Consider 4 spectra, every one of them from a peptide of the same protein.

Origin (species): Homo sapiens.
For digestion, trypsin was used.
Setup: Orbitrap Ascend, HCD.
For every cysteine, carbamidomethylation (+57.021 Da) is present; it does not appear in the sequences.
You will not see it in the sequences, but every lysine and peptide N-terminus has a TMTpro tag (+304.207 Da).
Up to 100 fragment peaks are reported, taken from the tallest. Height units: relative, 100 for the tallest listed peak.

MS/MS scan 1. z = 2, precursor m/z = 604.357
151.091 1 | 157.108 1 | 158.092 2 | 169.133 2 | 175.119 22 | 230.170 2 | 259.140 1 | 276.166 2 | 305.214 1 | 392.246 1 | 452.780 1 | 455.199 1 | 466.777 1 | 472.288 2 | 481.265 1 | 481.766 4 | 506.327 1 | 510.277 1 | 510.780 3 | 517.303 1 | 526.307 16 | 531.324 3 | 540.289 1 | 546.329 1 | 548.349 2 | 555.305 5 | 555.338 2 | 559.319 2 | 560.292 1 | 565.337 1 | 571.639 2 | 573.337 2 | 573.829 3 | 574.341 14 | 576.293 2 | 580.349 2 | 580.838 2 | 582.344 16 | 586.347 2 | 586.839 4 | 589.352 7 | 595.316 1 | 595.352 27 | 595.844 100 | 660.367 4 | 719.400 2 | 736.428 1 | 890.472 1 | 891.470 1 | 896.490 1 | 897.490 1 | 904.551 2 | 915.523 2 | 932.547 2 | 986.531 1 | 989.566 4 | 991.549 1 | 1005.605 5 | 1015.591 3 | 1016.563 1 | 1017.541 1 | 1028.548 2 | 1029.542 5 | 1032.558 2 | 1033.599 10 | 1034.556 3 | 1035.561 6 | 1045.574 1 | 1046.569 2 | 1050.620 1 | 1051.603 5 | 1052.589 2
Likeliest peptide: SRTSPVTR (near certain)
Peak assignments:
157.11,y1-H2O
158.09,y1-NH3
175.12,y1
259.14,y2-NH3
276.17,y2
305.21,intact tag
392.25,b1
466.78,b6²⁺
472.29,y4
517.30,b7²⁺
531.32,b2-NH3
548.35,b2
559.32,y5
595.35,parent-H2O²⁺
595.84,parent-NH3²⁺
660.37,y6
719.40,b4-NH3
736.43,b4
904.55,a6
915.52,b6-NH3
932.55,b6
1005.61,a7
1015.59,b7-H2O
1016.56,b7-NH3
1033.60,b7

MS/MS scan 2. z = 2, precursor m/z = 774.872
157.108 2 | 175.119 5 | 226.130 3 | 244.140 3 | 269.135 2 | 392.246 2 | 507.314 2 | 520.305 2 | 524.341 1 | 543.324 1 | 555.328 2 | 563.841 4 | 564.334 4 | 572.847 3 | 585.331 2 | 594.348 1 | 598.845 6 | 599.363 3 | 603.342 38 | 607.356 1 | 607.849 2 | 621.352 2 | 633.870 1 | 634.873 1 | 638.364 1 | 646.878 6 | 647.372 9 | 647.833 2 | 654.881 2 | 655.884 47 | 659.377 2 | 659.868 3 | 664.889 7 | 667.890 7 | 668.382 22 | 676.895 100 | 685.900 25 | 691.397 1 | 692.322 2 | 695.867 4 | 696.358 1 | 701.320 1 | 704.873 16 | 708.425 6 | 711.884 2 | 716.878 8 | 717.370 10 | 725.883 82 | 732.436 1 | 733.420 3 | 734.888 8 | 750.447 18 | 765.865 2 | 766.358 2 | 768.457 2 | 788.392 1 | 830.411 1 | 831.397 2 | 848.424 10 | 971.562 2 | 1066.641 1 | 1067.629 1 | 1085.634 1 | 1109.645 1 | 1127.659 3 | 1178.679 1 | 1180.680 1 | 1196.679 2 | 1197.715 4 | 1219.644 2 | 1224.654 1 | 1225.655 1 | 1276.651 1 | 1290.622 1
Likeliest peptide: SQT[Phospho]PPRRS[Phospho]R (near certain)
Peak assignments:
157.11,y1-H2O
175.12,y1
244.14,y2-H3PO4
392.25,b1
507.31,int PPRR
520.31,b2
555.33,b7-H3PO4²⁺
603.34,b3-H3PO4
701.32,b3
725.88,parent-H3PO4²⁺
750.45,y6-H3PO4
765.87,parent-H2O²⁺
766.36,parent-NH3²⁺
830.41,y6-H2O
831.40,y6-NH3
848.42,y6
1109.65,b7-H3PO4
1276.65,b8-H3PO4

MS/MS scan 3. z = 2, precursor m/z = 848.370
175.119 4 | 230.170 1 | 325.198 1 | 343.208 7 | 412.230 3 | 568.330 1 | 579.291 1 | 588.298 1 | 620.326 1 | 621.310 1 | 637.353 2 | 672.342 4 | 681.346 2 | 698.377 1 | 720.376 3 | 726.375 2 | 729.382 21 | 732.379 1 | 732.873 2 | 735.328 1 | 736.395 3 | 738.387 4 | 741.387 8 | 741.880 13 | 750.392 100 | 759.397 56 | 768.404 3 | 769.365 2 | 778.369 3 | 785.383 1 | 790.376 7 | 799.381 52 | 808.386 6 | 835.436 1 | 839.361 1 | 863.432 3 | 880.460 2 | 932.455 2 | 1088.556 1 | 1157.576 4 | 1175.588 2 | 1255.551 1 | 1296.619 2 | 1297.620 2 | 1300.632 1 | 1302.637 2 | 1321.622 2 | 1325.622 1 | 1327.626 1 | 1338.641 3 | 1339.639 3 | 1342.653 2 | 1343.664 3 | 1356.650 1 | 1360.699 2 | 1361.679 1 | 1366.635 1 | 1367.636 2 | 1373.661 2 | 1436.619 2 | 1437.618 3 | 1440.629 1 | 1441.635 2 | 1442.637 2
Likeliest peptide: GGSGYHS[Phospho]RS[Phospho]PAR (near certain)
Peak assignments:
175.12,y1
325.20,y3-H2O
343.21,y3
412.23,y4-H3PO4
568.33,y5-H3PO4
698.38,a5
726.38,b5
735.33,y6-H3PO4
799.38,parent-H3PO4²⁺
835.44,a6
839.36,parent-H2O²⁺
863.43,b6
932.46,b7-H3PO4
1088.56,b8-H3PO4
1255.55,b9-H3PO4

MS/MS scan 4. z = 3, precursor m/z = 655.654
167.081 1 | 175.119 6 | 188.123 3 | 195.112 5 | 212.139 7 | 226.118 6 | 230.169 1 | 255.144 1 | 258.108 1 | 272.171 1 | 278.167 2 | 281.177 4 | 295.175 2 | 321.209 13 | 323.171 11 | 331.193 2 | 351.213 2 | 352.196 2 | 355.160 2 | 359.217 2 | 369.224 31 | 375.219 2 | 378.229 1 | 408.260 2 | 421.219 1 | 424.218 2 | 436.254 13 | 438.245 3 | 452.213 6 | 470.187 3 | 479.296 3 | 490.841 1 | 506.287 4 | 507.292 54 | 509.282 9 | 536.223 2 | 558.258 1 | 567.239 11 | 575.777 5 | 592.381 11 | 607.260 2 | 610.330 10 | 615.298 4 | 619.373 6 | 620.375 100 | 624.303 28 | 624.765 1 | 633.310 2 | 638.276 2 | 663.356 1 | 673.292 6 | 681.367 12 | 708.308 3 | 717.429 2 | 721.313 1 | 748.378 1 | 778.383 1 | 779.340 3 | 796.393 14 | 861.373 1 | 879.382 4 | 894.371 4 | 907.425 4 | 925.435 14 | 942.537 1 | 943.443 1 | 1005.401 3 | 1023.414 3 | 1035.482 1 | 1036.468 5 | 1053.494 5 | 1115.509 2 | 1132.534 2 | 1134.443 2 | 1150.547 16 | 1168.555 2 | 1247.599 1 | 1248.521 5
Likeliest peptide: MALPPQEDATAS[Phospho]PPR (near certain)
Peak assignments:
175.12,y1
195.11,int PP
226.12,int PQ
255.14,y2-NH3
258.11,int QE
272.17,y2
323.17,int PPQ
351.21,y3-H2O
352.20,y3-NH3
355.16,int PQE
369.22,y3
408.26,a1
436.25,b1
438.25,y4-H3PO4
452.21,int PPQE
470.19,int PQED
479.30,a2
507.29,b2
509.28,y5-H3PO4
536.22,y4
567.24,y10-H2O²⁺
575.78,y11-H3PO4²⁺
592.38,a3
607.26,y5
610.33,y6-H3PO4
620.38,b3
624.30,y12-H3PO4²⁺
624.77,y11²⁺
638.28,int PPQEDA
673.29,y12²⁺
681.37,y7-H3PO4
708.31,y6
717.43,b4
779.34,y7
796.39,y8-H3PO4
894.37,y8
925.44,y9-H3PO4
942.54,b6
1005.40,y9-H2O
1023.41,y9
1053.49,y10-H3PO4
1134.44,y10-NH3
1150.55,y11-H3PO4
1247.60,y12-H3PO4
1248.52,y11

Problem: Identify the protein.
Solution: Serine/arginine repetitive matrix protein 2 (SRRM2, Q9UQ35).